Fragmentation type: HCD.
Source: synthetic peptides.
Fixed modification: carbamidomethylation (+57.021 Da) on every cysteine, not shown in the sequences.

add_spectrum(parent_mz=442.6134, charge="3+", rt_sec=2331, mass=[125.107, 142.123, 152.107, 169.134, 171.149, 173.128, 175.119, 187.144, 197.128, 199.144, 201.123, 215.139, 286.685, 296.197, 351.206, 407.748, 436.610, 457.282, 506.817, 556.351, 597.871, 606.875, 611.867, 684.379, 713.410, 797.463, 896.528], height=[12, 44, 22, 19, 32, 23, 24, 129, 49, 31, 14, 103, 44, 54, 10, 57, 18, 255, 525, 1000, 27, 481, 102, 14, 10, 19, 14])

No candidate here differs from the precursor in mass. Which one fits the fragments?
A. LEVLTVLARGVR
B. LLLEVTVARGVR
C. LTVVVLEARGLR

Answer: C
Matching the b and y ions to the spectrum gives 2 for A, 2 for B and 9 for C.

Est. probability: 0.99
Matched peaks: 171.149 (int VV-CO), 173.128 (int TV-CO), 175.119 (y1), 187.144 (a2), 197.128 (b2-H2O), 199.144 (int VV), 201.123 (int TV), 215.139 (b2), 286.685 (y5++), 296.197 (b3-H2O), 351.206 (y6++), 407.748 (y7++), 436.610 (p-H2O+++), 457.282 (y8++), 506.817 (y9++), 556.351 (y10++), 597.871 (y11-H2O++), 606.875 (y11++), 684.379 (y6-NH3), 797.463 (y7-NH3), 896.528 (y8-NH3)